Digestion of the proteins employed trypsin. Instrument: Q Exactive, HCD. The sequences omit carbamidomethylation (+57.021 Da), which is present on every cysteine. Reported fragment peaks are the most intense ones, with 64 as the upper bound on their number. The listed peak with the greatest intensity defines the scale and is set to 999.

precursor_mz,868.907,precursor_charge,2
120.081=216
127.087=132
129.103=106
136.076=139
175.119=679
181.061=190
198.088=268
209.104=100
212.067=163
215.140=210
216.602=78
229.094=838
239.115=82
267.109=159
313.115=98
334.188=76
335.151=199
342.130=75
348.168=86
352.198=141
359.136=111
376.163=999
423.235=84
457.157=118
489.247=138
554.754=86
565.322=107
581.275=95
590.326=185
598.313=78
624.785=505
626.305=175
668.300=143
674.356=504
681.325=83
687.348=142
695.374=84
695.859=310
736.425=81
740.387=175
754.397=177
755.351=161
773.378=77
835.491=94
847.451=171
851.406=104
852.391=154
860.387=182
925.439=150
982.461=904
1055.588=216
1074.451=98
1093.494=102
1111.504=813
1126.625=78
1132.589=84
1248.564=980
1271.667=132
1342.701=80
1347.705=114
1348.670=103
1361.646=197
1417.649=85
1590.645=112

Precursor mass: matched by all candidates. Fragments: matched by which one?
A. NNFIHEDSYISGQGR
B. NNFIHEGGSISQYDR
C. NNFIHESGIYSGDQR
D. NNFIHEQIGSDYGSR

Answer: B

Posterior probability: 0.99
Peaks accounted for:
imm(F) 120.081
imm(Y) 136.076
y1 175.119
b2-NH3 212.067
b2 229.094
int(HE-CO) 239.115
int(HE) 267.109
a3 348.168
b3-NH3 359.136
b3 376.163
b4 489.247
y4 581.275
a5 598.313
y11++ 624.785
b5 626.305
y5 668.300
y12++ 681.325
b6 755.351
precursor-NH3++ 860.387
y8 925.439
y9 982.461
y10-H2O 1093.494
y10 1111.504
y11 1248.564
y12 1361.646